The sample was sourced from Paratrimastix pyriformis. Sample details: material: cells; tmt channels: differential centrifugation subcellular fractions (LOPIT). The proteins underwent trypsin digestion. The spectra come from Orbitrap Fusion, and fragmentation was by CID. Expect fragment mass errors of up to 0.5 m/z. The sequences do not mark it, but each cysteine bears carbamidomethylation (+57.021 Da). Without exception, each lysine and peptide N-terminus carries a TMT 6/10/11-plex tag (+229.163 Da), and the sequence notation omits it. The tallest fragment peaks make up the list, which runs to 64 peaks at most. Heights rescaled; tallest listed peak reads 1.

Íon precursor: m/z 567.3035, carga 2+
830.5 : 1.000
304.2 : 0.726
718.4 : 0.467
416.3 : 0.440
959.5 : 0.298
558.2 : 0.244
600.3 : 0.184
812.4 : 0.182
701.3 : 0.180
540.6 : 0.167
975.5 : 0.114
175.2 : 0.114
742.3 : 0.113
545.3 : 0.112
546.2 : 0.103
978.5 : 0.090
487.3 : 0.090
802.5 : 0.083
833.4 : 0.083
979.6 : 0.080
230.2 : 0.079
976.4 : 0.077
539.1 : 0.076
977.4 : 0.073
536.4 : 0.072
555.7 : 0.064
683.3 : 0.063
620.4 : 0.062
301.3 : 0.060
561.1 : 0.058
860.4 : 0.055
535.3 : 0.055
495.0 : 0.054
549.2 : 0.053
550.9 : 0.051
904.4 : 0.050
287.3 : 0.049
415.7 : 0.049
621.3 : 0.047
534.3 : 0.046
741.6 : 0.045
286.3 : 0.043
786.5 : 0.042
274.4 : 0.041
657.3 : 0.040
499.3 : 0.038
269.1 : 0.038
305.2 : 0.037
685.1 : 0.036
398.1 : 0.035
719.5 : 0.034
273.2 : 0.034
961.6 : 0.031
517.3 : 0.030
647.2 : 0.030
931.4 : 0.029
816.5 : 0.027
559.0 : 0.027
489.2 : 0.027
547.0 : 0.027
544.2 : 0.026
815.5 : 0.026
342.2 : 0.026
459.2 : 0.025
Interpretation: ADALTEER (99%)
Monoisotopic mass: 1132.5927 Da | Mass error: -0.2 ppm | Share of listed intensity explained: 63% | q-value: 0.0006 | Protein: RhoGEF domain (PAPYR_6273, A0ABQ8UHZ3) | Residues: 202-209 | Protein's organism: Paratrimastix pyriformis | Neutral mass: 1132.592 Da | Order taken from the database: T5-E6
Peaks accounted for: [(830.5, "b6"), (304.2, "y2"), (718.4, "y6"), (416.3, "b2"), (959.5, "b7"), (558.2, "precursor-H2O 2+"), (600.3, "b4"), (812.4, "b6-H2O"), (701.3, "b5 or y6-NH3"), (175.2, "y1"), (487.3, "b3"), (802.5, "a6"), (833.4, "y7"), (301.3, "b1"), (534.3, "y4"), (719.5, "y6 isotope"), (273.2, "a1"), (517.3, "y4-NH3"), (816.5, "y7-NH3"), (815.5, "y7-H2O")]